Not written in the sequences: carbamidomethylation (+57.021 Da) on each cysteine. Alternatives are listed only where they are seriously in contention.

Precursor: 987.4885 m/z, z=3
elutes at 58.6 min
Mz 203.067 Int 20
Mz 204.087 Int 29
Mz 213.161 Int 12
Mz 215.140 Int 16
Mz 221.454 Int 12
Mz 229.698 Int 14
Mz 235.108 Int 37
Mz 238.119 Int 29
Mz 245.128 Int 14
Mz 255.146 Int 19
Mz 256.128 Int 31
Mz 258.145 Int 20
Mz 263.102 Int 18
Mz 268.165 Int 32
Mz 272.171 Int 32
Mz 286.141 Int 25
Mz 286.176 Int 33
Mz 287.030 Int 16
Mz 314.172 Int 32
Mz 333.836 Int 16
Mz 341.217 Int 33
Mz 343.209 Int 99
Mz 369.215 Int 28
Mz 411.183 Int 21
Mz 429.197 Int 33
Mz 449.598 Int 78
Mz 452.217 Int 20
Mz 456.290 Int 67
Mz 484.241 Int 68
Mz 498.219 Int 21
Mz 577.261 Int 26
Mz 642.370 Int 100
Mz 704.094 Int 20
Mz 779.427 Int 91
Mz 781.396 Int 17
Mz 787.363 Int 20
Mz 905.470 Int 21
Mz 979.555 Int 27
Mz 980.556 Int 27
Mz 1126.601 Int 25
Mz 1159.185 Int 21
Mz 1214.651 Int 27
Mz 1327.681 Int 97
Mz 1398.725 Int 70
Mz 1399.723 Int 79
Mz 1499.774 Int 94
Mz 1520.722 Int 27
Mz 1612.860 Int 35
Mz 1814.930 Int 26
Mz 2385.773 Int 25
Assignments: 203.067 internal DS; 215.140 internal IT; 235.108 internal FS; 238.119 internal PTG-H2O; 255.146 y_2-NH3; 256.128 internal PTG; 263.102 internal DF; 272.171 y_2; 286.141 internal GLD; 286.176 a_3; 314.172 b_3; 343.209 y_3; 369.215 internal PTGI; 411.183 b_4-H2O; 429.197 b_4; 456.290 y_4; 484.241 internal PTGID; 498.219 b_5-H2O; 642.370 y_5; 779.427 y_6; 979.555 y_8; 980.556 y_8 13C; 1126.601 y_9; 1327.681 y_11; 1398.725 y_12; 1399.723 y_12 13C; 1499.774 y_13; 1612.860 y_14; 1814.930 y_16
Call: [+42.0106]-TGLDSPTGIDFSDITANSFTVHWIAPR, probability 99%
Calculated monoisotopic mass: 2959.4352 Da; Share of listed intensity explained: 72%; From protein: Fibronectin (FN1, P02751); Taxon: Homo sapiens; Neutral mass: 2959.444 Da

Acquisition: The biological material was derived from Homo sapiens. Sample conditions: health: Merkel cell carcinoma; material: extracellular vesicles (exosomes) from cell culture; strain: MCC13. Digestion protease: trypsin. The experiment used HCD for fragmentation.